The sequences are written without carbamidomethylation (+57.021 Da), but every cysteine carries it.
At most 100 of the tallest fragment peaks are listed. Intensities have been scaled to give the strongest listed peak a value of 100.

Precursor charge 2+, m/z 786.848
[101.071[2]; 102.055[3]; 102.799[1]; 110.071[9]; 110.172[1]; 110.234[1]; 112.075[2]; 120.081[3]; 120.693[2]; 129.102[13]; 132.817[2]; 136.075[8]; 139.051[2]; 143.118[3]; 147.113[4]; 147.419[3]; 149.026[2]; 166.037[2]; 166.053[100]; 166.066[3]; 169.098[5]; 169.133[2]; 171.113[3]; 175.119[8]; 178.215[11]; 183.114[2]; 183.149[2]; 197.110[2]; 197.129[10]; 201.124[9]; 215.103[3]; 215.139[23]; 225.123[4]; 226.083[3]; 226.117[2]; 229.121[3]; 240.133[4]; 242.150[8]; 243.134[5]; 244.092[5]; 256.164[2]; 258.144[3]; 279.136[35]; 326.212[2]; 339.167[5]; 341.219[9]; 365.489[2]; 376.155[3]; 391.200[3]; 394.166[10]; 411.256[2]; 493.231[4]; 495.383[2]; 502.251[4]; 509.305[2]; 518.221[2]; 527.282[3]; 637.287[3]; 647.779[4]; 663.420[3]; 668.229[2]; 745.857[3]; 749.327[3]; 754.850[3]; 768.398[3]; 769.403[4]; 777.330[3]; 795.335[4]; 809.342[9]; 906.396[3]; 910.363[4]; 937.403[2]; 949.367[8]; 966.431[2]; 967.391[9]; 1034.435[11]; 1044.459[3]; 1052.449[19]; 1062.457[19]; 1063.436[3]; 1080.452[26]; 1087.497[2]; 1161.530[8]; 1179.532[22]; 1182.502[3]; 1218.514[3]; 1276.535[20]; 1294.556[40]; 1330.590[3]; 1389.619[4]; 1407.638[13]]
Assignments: 166.05: y1 +M(ox) | 279.14: y2 +I | 394.17: y3 +D | 493.23: y4 +V | 1087.50: y10 | 1330.59: y12 +NE | 243.13: b2 +EL | 795.34: b7 | 910.36: b8 +D | 967.39: b9 +G | 1080.45: b10 +L | 1179.53: b11 +V | 1294.56: b12 +D | 647.78: b12^2 | 1407.64: b13 +I | 376.16: y3-H2O | 225.12: b2-H2O | 339.17: b3-H2O | 777.33: b7-H2O | 949.37: b9-H2O | 1062.46: b10-H2O | 1063.44: b10-NH3 | 1161.53: b11-H2O | 1276.54: b12-H2O | 1389.62: b13-H2O | 102.06: a1 | 215.14: a2 | 754.85: parent-CH4SO^2 | 143.12: internal GL-CO | 171.11: internal GL | 201.12: internal DI-CO | 215.10: internal VD | 226.08: internal NE-H2O | 229.12: internal DI | 244.09: internal NE | 110.07: imm(H)
Leading candidate: ELNEGDHDGLVDIM(ox) (secure)
Chemical formula: C64H101N17O27S | Theoretical neutral mass: 1571.6774 Da | Matched intensity: 66% | Residues whose order the peaks leave open: E1-L2, N3-E4, G5-H7

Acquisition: Recorded for this sample: run type: standard; material: synthetic tryptic peptide pool. MS2 spectra: HCD, acquired on Orbitrap Fusion ETD. The peptides are synthetic standards.